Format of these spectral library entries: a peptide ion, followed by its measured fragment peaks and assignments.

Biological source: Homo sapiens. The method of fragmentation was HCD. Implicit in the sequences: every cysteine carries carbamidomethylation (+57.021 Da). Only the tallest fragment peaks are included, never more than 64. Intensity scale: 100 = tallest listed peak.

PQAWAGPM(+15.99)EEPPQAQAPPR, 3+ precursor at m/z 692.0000
m/z = 110.072; intensity = 7
m/z = 120.081; intensity = 6
m/z = 129.103; intensity = 10
m/z = 131.082; intensity = 7
m/z = 134.099; intensity = 4
m/z = 142.194; intensity = 5
m/z = 157.098; intensity = 7
m/z = 157.134; intensity = 18
m/z = 159.078; intensity = 5
m/z = 159.092; intensity = 5; annotation = imm(W)
m/z = 160.356; intensity = 5
m/z = 166.421; intensity = 6
m/z = 171.113; intensity = 12
m/z = 175.120; intensity = 9; annotation = y1
m/z = 185.129; intensity = 10
m/z = 185.789; intensity = 7
m/z = 217.082; intensity = 9
m/z = 226.119; intensity = 11; annotation = b2
m/z = 228.097; intensity = 6
m/z = 233.307; intensity = 6
m/z = 240.099; intensity = 8
m/z = 249.164; intensity = 7
m/z = 251.104; intensity = 8
m/z = 294.952; intensity = 11
m/z = 297.157; intensity = 12; annotation = b3
m/z = 301.157; intensity = 7
m/z = 330.168; intensity = 15
m/z = 369.227; intensity = 9; annotation = y3
m/z = 392.244; intensity = 9
m/z = 432.742; intensity = 14; annotation = y8++
m/z = 440.262; intensity = 12; annotation = y4
m/z = 481.267; intensity = 100; annotation = y9++
m/z = 483.234; intensity = 10; annotation = b4
m/z = 502.306; intensity = 8
m/z = 517.290; intensity = 9
m/z = 527.425; intensity = 10
m/z = 544.274; intensity = 10
m/z = 554.270; intensity = 14; annotation = b5
m/z = 568.320; intensity = 9; annotation = y5
m/z = 610.081; intensity = 8
m/z = 614.641; intensity = 14
m/z = 629.105; intensity = 9
m/z = 637.328; intensity = 8
m/z = 639.363; intensity = 10; annotation = y6
m/z = 666.330; intensity = 10
m/z = 666.673; intensity = 28
m/z = 829.407; intensity = 11
m/z = 864.471; intensity = 53; annotation = y8
m/z = 921.445; intensity = 15
m/z = 961.527; intensity = 70; annotation = y9
m/z = 1410.587; intensity = 10
Assignment confidence: near certain, 99%

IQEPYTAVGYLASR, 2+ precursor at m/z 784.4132
m/z = 110.072; intensity = 20
m/z = 120.082; intensity = 11
m/z = 129.103; intensity = 9
m/z = 130.066; intensity = 6
m/z = 131.119; intensity = 19
m/z = 133.087; intensity = 24
m/z = 136.076; intensity = 19; annotation = imm(Y)
m/z = 155.082; intensity = 13
m/z = 159.093; intensity = 6
m/z = 166.087; intensity = 5
m/z = 175.120; intensity = 27; annotation = y1
m/z = 177.113; intensity = 5
m/z = 199.109; intensity = 6; annotation = EP-CO internal
m/z = 208.098; intensity = 12
m/z = 225.124; intensity = 30; annotation = b2-NH3
m/z = 227.104; intensity = 7; annotation = EP internal
m/z = 233.130; intensity = 12; annotation = PY-CO internal
m/z = 235.120; intensity = 21
m/z = 237.124; intensity = 5; annotation = YT-CO internal
m/z = 240.099; intensity = 10; annotation = QE-H2O internal
m/z = 241.082; intensity = 9
m/z = 242.151; intensity = 62; annotation = b2
m/z = 247.109; intensity = 7; annotation = YT-H2O internal
m/z = 258.110; intensity = 18; annotation = QE internal
m/z = 261.126; intensity = 9; annotation = PY internal
m/z = 265.121; intensity = 5; annotation = YT internal
m/z = 303.216; intensity = 22
m/z = 333.189; intensity = 6; annotation = y3
m/z = 344.161; intensity = 9; annotation = PYT-H2O internal
m/z = 346.152; intensity = 16
m/z = 354.167; intensity = 6; annotation = b3-NH3
m/z = 362.173; intensity = 7; annotation = PYT internal
m/z = 371.194; intensity = 21; annotation = b3
m/z = 385.186; intensity = 7
m/z = 446.275; intensity = 9; annotation = y4
m/z = 455.194; intensity = 13
m/z = 503.296; intensity = 23
m/z = 522.230; intensity = 8
m/z = 526.231; intensity = 14
m/z = 528.268; intensity = 9
m/z = 542.214; intensity = 7
m/z = 609.341; intensity = 10; annotation = y5
m/z = 661.256; intensity = 13
m/z = 662.271; intensity = 6
m/z = 666.360; intensity = 66; annotation = y6
m/z = 679.274; intensity = 7
m/z = 689.380; intensity = 7
m/z = 765.428; intensity = 41; annotation = y7
m/z = 836.470; intensity = 28; annotation = y8
m/z = 874.910; intensity = 9
m/z = 906.441; intensity = 7
m/z = 937.511; intensity = 28; annotation = y9
m/z = 958.477; intensity = 16
m/z = 1055.526; intensity = 11
m/z = 1057.526; intensity = 6
m/z = 1100.575; intensity = 7; annotation = y10
m/z = 1101.583; intensity = 8; annotation = y10 M+1
m/z = 1152.596; intensity = 9
m/z = 1153.583; intensity = 8
m/z = 1171.562; intensity = 7
m/z = 1181.533; intensity = 5
m/z = 1182.529; intensity = 7
m/z = 1197.633; intensity = 100; annotation = y11
m/z = 1326.679; intensity = 23; annotation = y12
Assignment confidence: near certain, 99%

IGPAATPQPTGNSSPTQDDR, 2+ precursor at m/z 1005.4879
m/z = 115.088; intensity = 2
m/z = 133.238; intensity = 1
m/z = 144.270; intensity = 1
m/z = 158.648; intensity = 1
m/z = 175.120; intensity = 4; annotation = y1
m/z = 186.125; intensity = 2
m/z = 226.121; intensity = 11; annotation = PQ internal
m/z = 240.137; intensity = 3; annotation = PAA internal
m/z = 242.213; intensity = 2
m/z = 254.170; intensity = 2
m/z = 268.166; intensity = 3; annotation = b3
m/z = 269.164; intensity = 4
m/z = 290.148; intensity = 11; annotation = y2
m/z = 294.184; intensity = 4
m/z = 297.159; intensity = 11; annotation = GPAA internal
m/z = 311.211; intensity = 4; annotation = a4
m/z = 323.174; intensity = 9; annotation = PQP internal
m/z = 334.177; intensity = 2
m/z = 339.205; intensity = 4; annotation = b4
m/z = 341.185; intensity = 3; annotation = PAAT internal
m/z = 365.219; intensity = 2
m/z = 380.197; intensity = 8
m/z = 382.248; intensity = 10; annotation = a5
m/z = 398.206; intensity = 10; annotation = ATPQ internal
m/z = 405.218; intensity = 3
m/z = 410.245; intensity = 12; annotation = b5
m/z = 422.245; intensity = 3
m/z = 465.286; intensity = 8
m/z = 466.269; intensity = 4
m/z = 483.301; intensity = 5
m/z = 493.282; intensity = 45; annotation = b6-H2O
m/z = 511.295; intensity = 22; annotation = b6
m/z = 637.787; intensity = 10; annotation = y12++
m/z = 718.393; intensity = 10; annotation = b8-H2O
m/z = 731.333; intensity = 16; annotation = y6
m/z = 736.401; intensity = 10; annotation = b8
m/z = 750.347; intensity = 14; annotation = y14++
m/z = 750.845; intensity = 17; annotation = y14++ M+1
m/z = 800.879; intensity = 9; annotation = y15++
m/z = 801.375; intensity = 11; annotation = y15++ M+1
m/z = 818.369; intensity = 4; annotation = y7
m/z = 858.468; intensity = 8
m/z = 880.446; intensity = 14
m/z = 905.401; intensity = 5; annotation = y8
m/z = 920.433; intensity = 5; annotation = y18++
m/z = 920.938; intensity = 14
m/z = 924.421; intensity = 5
m/z = 946.387; intensity = 3
m/z = 949.443; intensity = 3
m/z = 996.479; intensity = 9; annotation = precursor-H2O++
m/z = 996.984; intensity = 20; annotation = precursor-NH3++
m/z = 1076.471; intensity = 5; annotation = y10
m/z = 1100.450; intensity = 3
m/z = 1274.578; intensity = 43; annotation = y12
m/z = 1325.584; intensity = 3
m/z = 1499.687; intensity = 100; annotation = y14
m/z = 1544.836; intensity = 3
m/z = 1600.750; intensity = 18; annotation = y15
m/z = 1671.792; intensity = 4; annotation = y16
m/z = 1672.768; intensity = 4
m/z = 1766.253; intensity = 3
Assignment confidence: near certain, 99%

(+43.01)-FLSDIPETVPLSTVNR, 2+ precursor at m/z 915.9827
m/z = 102.055; intensity = 1; annotation = imm(E)
m/z = 110.071; intensity = 2
m/z = 120.081; intensity = 10; annotation = imm(F)
m/z = 129.102; intensity = 5
m/z = 130.065; intensity = 2
m/z = 130.086; intensity = 2
m/z = 136.076; intensity = 2
m/z = 147.113; intensity = 2
m/z = 163.087; intensity = 10; annotation = a1
m/z = 175.119; intensity = 4; annotation = y1
m/z = 191.081; intensity = 32; annotation = b1
m/z = 201.123; intensity = 2; annotation = LS internal
m/z = 222.486; intensity = 4
m/z = 227.103; intensity = 2; annotation = PE internal
m/z = 233.164; intensity = 4
m/z = 240.134; intensity = 1
m/z = 242.150; intensity = 2
m/z = 258.143; intensity = 2
m/z = 261.159; intensity = 6
m/z = 272.069; intensity = 4
m/z = 275.170; intensity = 2
m/z = 276.170; intensity = 2; annotation = a2
m/z = 298.141; intensity = 8; annotation = LSD-H2O internal
m/z = 298.175; intensity = 1; annotation = TVP internal
m/z = 304.165; intensity = 30; annotation = b2
m/z = 310.140; intensity = 5; annotation = PET-H2O internal
m/z = 316.150; intensity = 14; annotation = LSD internal
m/z = 328.152; intensity = 4; annotation = PET internal
m/z = 373.186; intensity = 2; annotation = b3-H2O
m/z = 388.253; intensity = 4
m/z = 391.197; intensity = 6; annotation = b3
m/z = 398.167; intensity = 2
m/z = 401.111; intensity = 7
m/z = 401.241; intensity = 2; annotation = LSTV internal
m/z = 409.209; intensity = 4
m/z = 416.176; intensity = 2
m/z = 427.220; intensity = 2; annotation = PETV internal
m/z = 445.207; intensity = 7
m/z = 463.219; intensity = 9
m/z = 488.214; intensity = 12; annotation = b4-H2O
m/z = 500.180; intensity = 4
m/z = 506.222; intensity = 12; annotation = b4
m/z = 511.247; intensity = 2
m/z = 529.262; intensity = 6
m/z = 572.370; intensity = 2
m/z = 576.312; intensity = 2; annotation = y5
m/z = 597.317; intensity = 1
m/z = 606.834; intensity = 1; annotation = y11++
m/z = 619.305; intensity = 2; annotation = b5
m/z = 624.336; intensity = 2
m/z = 642.346; intensity = 2
m/z = 769.426; intensity = 2; annotation = y7-NH3
m/z = 786.447; intensity = 33; annotation = y7
m/z = 885.509; intensity = 4; annotation = y8
m/z = 986.566; intensity = 8; annotation = y9
m/z = 1115.597; intensity = 2; annotation = y10
m/z = 1194.656; intensity = 2; annotation = y11-H2O
m/z = 1195.642; intensity = 5; annotation = y11-NH3
m/z = 1197.666; intensity = 2
m/z = 1212.657; intensity = 100; annotation = y11
m/z = 1325.728; intensity = 4; annotation = y12
m/z = 1440.734; intensity = 2
m/z = 1441.756; intensity = 1
m/z = 1527.806; intensity = 2; annotation = y14
Assignment confidence: near certain, 99%

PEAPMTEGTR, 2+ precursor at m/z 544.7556
m/z = 141.102; intensity = 1; annotation = AP-CO internal
m/z = 153.103; intensity = 1
m/z = 169.097; intensity = 1; annotation = AP internal
m/z = 175.119; intensity = 3; annotation = y1
m/z = 199.108; intensity = 39; annotation = a2
m/z = 201.106; intensity = 2; annotation = PM-CO internal
m/z = 227.103; intensity = 68; annotation = b2
m/z = 229.101; intensity = 1; annotation = PM internal
m/z = 298.140; intensity = 37; annotation = b3
m/z = 333.188; intensity = 9; annotation = y3
m/z = 387.184; intensity = 3; annotation = y7-H2O++
m/z = 396.190; intensity = 17; annotation = y7++
m/z = 431.710; intensity = 7; annotation = y8++
m/z = 462.232; intensity = 3; annotation = y4
m/z = 535.754; intensity = 4; annotation = precursor-H2O++
m/z = 563.278; intensity = 11; annotation = y5
m/z = 694.320; intensity = 12; annotation = y6
m/z = 773.365; intensity = 2; annotation = y7-H2O
m/z = 774.349; intensity = 4; annotation = y7-NH3
m/z = 791.372; intensity = 100; annotation = y7
m/z = 844.400; intensity = 3; annotation = y8-H2O
m/z = 845.389; intensity = 1; annotation = y8-NH3
m/z = 862.410; intensity = 65; annotation = y8
m/z = 973.447; intensity = 3; annotation = y9-H2O
m/z = 991.451; intensity = 30; annotation = y9
Assignment confidence: near certain, 99%